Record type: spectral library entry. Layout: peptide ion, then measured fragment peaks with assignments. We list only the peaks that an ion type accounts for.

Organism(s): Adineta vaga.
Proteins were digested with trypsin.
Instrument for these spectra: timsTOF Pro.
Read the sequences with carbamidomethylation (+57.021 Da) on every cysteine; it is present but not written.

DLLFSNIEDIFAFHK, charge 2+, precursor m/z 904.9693
201.122(7) a2
229.119(33) b2
261.158(7) internal LF
284.171(18) y2
314.207(14) a3
342.203(100) b3
349.152(7) internal FSN
431.240(32) y3
489.270(32) b4
502.278(38) y4
505.231(8) internal EDIF
548.306(9) a5
558.294(18) b5-18
576.308(29) b5
617.317(7) y10(2+)
649.345(80) y5
660.834(8) y11(2+)
672.332(17) b6-18
673.324(18) b6-17
690.344(19) b6
725.367(6) y12-18(2+)
725.862(13) y12-17(2+)
734.369(44) y12(2+)
734.870(51) y12(2+) isotope
762.435(37) y6
775.438(11) a7
782.392(7) y13-17(2+)
786.400(6) b7-17
790.912(30) y13(2+)
791.411(32) y13(2+) isotope
803.424(33) b7
877.454(46) y7
896.462(25) prec-17(2+)
988.491(6) y8-18
1006.499(93) y8
1047.501(10) b9
1119.576(34) y9
1216.603(9) y10-17
1233.631(43) y10
1303.635(10) y11-17
1320.656(73) y11
1467.733(18) y12
Reliability: high, 99%

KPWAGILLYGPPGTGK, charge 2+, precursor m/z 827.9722
355.176(11) internal PWA
459.259(15) y5
483.273(25) b4
556.312(79) y6
613.331(84) y7
638.365(11) b12-18(2+)
653.379(33) b6
717.413(11) b14-18(2+)
763.921(33) y15(2+)
766.462(39) b7
776.394(53) y8
818.964(74) prec-18(2+)
819.465(100) prec-17(2+)
879.543(50) b8
889.477(36) y9
1002.566(18) y10
1003.568(18) y10 isotope
1042.613(41) b9
1099.627(23) b10
1172.671(23) y12
1243.719(17) y13
Reliability: high, 99%